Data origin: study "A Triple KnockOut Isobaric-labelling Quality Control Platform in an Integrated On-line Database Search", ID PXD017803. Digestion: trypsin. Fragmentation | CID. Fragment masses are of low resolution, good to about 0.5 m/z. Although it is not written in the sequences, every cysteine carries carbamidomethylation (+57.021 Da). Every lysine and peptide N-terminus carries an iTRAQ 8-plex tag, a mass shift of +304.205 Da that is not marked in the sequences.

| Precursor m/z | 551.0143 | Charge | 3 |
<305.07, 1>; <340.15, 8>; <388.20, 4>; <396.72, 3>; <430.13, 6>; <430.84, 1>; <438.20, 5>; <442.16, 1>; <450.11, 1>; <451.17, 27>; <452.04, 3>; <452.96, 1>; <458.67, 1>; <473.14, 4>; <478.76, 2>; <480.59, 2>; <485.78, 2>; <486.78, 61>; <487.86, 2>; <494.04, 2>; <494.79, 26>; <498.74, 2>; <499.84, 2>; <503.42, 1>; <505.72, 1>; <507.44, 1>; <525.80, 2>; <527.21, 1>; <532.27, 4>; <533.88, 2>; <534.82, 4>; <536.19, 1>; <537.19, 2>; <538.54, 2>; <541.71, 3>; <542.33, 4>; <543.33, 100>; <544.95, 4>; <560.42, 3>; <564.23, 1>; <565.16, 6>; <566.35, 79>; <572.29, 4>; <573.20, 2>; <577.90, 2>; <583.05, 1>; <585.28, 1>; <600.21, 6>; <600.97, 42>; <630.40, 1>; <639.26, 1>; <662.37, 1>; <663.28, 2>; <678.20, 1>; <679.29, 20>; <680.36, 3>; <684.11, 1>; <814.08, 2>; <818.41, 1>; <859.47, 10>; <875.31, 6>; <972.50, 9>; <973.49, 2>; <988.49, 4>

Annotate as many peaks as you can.
340.15 y3(2+), 396.72 y4(2+), 430.13 b5(2+), 451.17 y1, 452.04 y1 isotope, 486.78 b6(2+), 543.33 b7(2+), 566.35 y2, 600.97 b8(2+), 679.29 y3, 680.36 y3 isotope, 859.47 b5, 972.50 b6, 973.49 b6 isotope

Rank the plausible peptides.
- VLLNDLIDK 0.98

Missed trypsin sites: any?
None were missed.

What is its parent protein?
Protein BFR2 (BFR2, Q06631), residues 416 to 424.

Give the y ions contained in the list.
y1, y2, y3 and y4.

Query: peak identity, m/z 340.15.
The ion y3(2+) accounts for m/z 340.15: the last 3 residues (IDK), charge 2+.